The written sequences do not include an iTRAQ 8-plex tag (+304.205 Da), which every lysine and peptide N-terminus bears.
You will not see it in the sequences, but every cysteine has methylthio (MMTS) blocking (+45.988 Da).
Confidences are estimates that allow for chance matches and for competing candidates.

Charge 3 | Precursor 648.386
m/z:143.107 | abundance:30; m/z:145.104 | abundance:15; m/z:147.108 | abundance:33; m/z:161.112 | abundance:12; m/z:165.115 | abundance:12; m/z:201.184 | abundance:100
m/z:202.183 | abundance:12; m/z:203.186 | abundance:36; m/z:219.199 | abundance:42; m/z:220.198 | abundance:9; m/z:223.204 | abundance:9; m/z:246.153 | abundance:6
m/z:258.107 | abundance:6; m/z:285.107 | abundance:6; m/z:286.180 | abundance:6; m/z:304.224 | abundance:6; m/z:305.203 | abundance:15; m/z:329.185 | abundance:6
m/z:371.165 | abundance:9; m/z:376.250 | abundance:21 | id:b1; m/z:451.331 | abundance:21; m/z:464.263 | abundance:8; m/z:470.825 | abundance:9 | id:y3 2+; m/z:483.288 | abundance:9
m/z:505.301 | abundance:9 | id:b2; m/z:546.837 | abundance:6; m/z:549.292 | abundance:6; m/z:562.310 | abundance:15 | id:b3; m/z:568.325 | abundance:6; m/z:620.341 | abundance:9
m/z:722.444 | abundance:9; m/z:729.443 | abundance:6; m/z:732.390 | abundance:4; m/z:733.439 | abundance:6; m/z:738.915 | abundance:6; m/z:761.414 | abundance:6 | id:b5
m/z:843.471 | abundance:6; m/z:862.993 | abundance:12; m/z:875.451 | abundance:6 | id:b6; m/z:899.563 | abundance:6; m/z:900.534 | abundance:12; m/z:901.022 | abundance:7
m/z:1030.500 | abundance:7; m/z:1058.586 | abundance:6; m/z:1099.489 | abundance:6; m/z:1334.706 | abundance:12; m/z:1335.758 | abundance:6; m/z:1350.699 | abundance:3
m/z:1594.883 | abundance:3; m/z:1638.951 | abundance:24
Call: AEGAQNQGKK - probable
Molecular formula: C62[13C]21H143N24[15N]3O25
Theoretical neutral mass: 1942.1364 Da
Intensity explained: 10%
Bonds covered: 6 of 9
Protein's organism: Homo sapiens
Measured neutral mass: 1942.136 Da
Stretches of unproven order: A4-Q5, G8-K10

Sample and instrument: In terms of species, the sample is from Homo sapiens. Sample conditions: strain: Calu-3; material: cells. The digestion used trypsin. Acquisition was done on TripleTOF 5600.